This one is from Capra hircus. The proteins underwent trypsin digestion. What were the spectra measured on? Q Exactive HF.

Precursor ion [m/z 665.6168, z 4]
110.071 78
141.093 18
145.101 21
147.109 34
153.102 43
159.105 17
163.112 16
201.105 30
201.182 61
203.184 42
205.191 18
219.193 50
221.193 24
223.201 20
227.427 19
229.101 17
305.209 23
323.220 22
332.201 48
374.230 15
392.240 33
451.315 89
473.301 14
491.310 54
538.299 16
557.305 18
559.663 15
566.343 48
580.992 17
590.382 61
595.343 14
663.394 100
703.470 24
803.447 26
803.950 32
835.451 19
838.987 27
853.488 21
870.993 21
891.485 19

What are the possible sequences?
(+304.21)-SVVLM(+15.99)SHLGRPDGVPMPDK(+304.21) - 99%

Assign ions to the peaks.
663.39 = y3+, 451.32 = y1+, 110.07 = immonium H, 590.38 = b3+, 491.31 = b2+, 332.20 = y3++, 566.34 = y2+, 392.24 = b1+, 201.11 = PM-CO internal, 703.47 = b4+, 305.21 = whole tag, 835.45 = b13++, 891.49 = y5+, 557.31 = b13+++, 229.10 = PM internal, 538.30 = b12+++, 473.30 = b2-H2O+

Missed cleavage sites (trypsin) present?
Count: 0.

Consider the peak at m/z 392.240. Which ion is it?
That's b1+ at m/z 392.240, in other words the first residue (S), charge 1+.

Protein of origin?
Phosphoglycerate kinase (PGK1, A0A452E122), residues 64 to 82; it is shared, with other genes numbering 1.